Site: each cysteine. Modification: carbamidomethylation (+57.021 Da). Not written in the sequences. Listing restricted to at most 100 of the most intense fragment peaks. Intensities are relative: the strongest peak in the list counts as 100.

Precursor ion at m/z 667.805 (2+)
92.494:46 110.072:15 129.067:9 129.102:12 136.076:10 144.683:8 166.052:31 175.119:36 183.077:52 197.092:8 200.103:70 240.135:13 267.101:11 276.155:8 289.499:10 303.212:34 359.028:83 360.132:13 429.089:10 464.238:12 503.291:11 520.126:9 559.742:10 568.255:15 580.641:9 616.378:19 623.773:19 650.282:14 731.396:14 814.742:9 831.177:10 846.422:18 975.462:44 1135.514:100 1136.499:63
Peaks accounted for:
* 175.12 = y1
* 303.21 = y2
* 503.29 = y4
* 616.38 = y5
* 731.40 = y6
* 846.42 = y7
* 975.46 = y8
* 1135.51 = y9
* 568.26 = y9²⁺
* 200.10 = b2
* 360.13 = b3
* 559.74 = y9-NH3²⁺
* 623.77 = y10-NH3²⁺
* 183.08 = b2-NH3
Match: AQCEDDLAEKR
Certainty: 0.99
Modifications: only the fixed ones
Formula: C52H87N17O22S
Calculated monoisotopic mass: 1333.5932 Da
Backbone bonds with an ion: 8 of 10
Source protein: Aspartyl/asparaginyl beta-hydroxylase (ASPH, Q12797)
Protein's organism: Homo sapiens
Measured neutral mass: 1333.595 Da

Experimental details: Source organism: Homo sapiens. Sample conditions: material: omental adipose tissue; method: label-free, Q Exactive. Enzyme: trypsin. Method used for fragmentation: HCD.